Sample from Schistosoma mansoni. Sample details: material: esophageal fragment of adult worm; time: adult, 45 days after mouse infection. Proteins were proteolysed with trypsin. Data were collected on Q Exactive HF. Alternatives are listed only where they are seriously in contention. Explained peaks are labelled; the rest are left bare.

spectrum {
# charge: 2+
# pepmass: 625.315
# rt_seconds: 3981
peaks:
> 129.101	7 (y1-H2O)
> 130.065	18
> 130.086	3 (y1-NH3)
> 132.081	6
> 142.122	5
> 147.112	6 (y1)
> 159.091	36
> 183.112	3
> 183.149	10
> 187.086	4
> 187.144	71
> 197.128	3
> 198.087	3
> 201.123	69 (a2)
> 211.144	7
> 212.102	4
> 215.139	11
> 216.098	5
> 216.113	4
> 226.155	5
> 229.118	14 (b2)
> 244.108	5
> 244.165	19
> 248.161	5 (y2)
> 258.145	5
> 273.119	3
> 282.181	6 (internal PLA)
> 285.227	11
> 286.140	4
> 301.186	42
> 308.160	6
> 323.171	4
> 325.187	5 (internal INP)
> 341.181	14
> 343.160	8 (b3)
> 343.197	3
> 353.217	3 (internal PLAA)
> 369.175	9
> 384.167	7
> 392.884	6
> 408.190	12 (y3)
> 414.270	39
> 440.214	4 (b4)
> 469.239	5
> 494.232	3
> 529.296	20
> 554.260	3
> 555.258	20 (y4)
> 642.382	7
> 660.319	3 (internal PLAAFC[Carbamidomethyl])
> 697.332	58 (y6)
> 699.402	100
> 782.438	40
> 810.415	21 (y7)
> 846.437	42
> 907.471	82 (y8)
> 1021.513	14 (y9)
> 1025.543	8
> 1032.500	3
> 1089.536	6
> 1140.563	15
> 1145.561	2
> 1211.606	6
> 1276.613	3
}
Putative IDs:
- DINPLAAFC[Carbamidomethyl]TK	99%
Chemical formula: C55H88N14O17S | Share of listed intensity explained: 35% | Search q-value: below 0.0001 | From protein: Calpain catalytic domain-containing protein (A0A5K4F2L7) | Precursor neutral mass: 1248.615 Da